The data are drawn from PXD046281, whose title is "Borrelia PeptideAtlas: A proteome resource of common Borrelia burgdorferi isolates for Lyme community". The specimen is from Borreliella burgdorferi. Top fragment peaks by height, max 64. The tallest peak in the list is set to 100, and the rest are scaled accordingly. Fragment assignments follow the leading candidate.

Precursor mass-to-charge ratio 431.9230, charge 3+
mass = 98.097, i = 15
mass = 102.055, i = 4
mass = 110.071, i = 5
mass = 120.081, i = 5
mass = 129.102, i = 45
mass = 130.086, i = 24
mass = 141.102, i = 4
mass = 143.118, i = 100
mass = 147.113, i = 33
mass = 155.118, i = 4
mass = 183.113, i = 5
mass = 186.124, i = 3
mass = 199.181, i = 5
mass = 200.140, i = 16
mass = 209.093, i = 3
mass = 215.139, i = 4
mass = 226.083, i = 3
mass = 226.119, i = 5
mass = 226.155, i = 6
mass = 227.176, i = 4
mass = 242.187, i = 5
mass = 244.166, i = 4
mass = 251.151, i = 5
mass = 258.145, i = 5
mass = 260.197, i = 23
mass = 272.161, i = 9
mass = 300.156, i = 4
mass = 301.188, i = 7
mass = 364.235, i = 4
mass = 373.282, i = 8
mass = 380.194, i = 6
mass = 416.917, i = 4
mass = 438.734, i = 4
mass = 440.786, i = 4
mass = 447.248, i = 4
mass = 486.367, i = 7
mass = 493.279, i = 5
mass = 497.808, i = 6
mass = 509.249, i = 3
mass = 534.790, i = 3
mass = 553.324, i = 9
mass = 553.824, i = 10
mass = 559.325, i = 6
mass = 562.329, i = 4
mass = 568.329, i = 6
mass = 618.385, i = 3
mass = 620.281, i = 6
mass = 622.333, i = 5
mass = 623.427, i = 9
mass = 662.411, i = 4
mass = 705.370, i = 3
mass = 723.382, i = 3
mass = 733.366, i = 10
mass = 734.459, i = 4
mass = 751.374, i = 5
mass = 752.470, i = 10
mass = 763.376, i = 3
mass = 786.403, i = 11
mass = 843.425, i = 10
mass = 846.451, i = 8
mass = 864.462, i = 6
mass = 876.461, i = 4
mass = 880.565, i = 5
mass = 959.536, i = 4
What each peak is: no assignments
Best match: not identified
Neutral mass: 1292.747 Da